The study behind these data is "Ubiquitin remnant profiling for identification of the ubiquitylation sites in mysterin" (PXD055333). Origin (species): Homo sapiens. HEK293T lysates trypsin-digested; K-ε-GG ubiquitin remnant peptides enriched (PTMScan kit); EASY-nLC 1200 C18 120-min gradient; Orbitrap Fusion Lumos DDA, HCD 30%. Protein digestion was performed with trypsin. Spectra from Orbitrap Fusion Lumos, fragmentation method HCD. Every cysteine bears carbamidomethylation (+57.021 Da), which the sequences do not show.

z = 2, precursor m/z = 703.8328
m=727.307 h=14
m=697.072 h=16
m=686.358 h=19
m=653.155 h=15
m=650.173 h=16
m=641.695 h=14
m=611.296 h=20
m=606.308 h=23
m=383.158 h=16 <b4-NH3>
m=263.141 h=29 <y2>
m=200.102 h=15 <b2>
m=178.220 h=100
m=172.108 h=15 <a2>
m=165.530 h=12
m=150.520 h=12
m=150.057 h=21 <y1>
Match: QAAEEQK[+114.0429]TSGIM - fairly confident
Modified residues: a diglycine remnant of ubiquitin on K7
Monoisotopic mass: 1405.6507 Da
Backbone bonds with an ion: 3 of 11
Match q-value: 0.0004
From protein: Cytochrome c oxidase assembly protein COX14 (COX14, Q96I36)
Observed mass: 1405.651 Da